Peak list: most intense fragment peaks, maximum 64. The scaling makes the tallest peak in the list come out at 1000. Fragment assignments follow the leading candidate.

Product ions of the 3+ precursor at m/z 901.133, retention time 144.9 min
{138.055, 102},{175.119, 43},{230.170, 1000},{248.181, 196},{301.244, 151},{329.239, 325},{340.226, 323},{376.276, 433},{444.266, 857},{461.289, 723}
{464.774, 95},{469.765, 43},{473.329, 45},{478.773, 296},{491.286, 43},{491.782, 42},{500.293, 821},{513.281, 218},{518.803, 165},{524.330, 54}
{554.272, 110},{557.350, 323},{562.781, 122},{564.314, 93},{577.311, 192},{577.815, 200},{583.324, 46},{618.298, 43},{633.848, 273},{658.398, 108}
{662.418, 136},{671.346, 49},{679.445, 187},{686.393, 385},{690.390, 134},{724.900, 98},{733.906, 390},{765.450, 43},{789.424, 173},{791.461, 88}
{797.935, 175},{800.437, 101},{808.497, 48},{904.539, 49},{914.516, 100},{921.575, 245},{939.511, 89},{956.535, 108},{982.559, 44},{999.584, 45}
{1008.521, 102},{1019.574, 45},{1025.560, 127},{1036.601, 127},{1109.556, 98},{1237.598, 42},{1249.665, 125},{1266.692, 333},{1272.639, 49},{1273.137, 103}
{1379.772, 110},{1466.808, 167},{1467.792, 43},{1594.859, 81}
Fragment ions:
376.276 y1
679.445 y3
340.226 y3(2+)
921.575 y5
461.289 y5(2+)
1036.601 y6
518.803 y6(2+)
583.324 y7(2+)
1266.692 y8
633.848 y8(2+)
1379.772 y9
690.390 y9(2+)
1466.808 y10
733.906 y10(2+)
1594.859 y11
797.935 y11(2+)
329.239 b1
444.266 b2
557.350 b3
686.393 b4
800.437 b5
956.535 b6
478.773 b6(2+)
554.272 b7(2+)
618.298 b8(2+)
662.418 y3-NH3
791.461 y4-NH3
904.539 y5-NH3
1019.574 y6-NH3
1249.665 y8-NH3
724.900 y10-H2O(2+)
789.424 y11-NH3(2+)
939.511 b6-NH3
469.765 b6-H2O(2+)
301.244 a1
658.398 a4
513.281 LENR internal
230.170 cleaved tag
Proposed sequence: [TMT6plex]-VDLENRC[Trioxidation]QSLTEDLEFRK[TMT6plex]
Chance of being right: 90%
Bond coverage: 15 of 17
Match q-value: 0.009
Protein: Lamin-B1 (LMNB1, P20700)
Protein's organism: Homo sapiens
Observed mass: 2700.377 Da

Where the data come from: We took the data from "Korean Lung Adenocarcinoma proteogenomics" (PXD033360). The specimen is from Homo sapiens. The sample: material: lung tissue; clinical group: never-smoker lung adenocarcinoma without EGFR or ALK alteration; extract: tryptic peptides, high-pH reversed-phase fraction, global proteome; fraction: 3. The protein sample was treated with trypsin for digestion. Precursors were fragmented using HCD; instrument: Q Exactive.